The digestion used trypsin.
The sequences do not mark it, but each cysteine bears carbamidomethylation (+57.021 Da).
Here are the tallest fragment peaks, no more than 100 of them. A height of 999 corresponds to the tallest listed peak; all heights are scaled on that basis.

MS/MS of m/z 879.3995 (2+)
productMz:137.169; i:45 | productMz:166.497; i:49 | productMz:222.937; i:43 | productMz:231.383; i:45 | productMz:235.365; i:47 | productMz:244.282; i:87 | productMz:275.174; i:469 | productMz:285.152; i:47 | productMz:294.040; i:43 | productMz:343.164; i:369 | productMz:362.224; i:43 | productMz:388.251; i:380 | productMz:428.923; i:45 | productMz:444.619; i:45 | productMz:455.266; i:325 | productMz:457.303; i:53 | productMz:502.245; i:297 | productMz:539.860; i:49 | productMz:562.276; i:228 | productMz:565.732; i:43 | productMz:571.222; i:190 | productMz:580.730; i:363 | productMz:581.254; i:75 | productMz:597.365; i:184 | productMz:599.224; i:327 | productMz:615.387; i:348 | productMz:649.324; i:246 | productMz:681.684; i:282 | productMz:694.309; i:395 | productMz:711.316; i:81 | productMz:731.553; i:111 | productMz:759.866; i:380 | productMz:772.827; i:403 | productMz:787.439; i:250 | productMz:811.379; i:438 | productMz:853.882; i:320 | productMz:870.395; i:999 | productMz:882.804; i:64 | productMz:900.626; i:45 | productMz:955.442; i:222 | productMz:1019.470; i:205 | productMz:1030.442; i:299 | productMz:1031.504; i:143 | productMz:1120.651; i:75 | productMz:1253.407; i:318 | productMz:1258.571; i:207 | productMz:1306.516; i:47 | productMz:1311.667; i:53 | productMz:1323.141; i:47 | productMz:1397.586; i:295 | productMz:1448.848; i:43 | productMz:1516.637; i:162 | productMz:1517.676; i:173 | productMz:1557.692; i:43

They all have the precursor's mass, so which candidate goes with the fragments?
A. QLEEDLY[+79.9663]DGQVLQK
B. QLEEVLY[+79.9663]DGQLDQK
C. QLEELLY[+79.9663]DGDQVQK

It's A: QLEEDLY[+79.9663]DGQVLQK. Matched b and y ions by option: 8 for A, 4 for B and 4 for C.

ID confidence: high
Explained peaks:
| m/z | ion |
|---|---|
| 275.17 | y2 |
| 388.25 | y3 |
| 615.39 | y5 |
| 694.31 | y11(2+) |
| 711.32 | b6-NH3 |
| 787.44 | y7 |
| 870.40 | parent-H2O(2+) |
| 1030.44 | y8 |
| 1258.57 | y10 |
| 1516.64 | y12 |